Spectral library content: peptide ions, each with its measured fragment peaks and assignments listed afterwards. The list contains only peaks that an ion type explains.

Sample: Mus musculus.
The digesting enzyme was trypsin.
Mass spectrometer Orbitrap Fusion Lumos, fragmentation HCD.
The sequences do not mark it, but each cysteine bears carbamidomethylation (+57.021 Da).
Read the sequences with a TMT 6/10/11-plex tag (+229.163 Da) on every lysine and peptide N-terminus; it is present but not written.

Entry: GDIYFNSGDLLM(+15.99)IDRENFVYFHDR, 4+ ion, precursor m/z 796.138
(120.08, 72.4%) <Imm-F> / (136.08, 48.7%) <Imm-Y> / (175.12, 28.5%) <y1> / (230.17, 15.9%) <intact tag> / (402.22, 64.6%) <b2> / (427.20, 9.9%) <y3> / (487.31, 10.7%) <a3> / (515.30, 76.8%) <b3>
(574.27, 10.5%) <y4> / (650.37, 18.9%) <a4> / (678.37, 100.0%) <b4> / (691.83, 21.7%) <y10++> / (737.34, 22.7%) <y5> / (805.89, 15.9%) <y12++> / (825.43, 31.4%) <b5> / (836.40, 9.9%) <y6>
(939.48, 12.2%) <b6> / (1181.53, 12.7%) <b9-NH3> / (1198.56, 19.3%) <b9>
P(correct): 0.99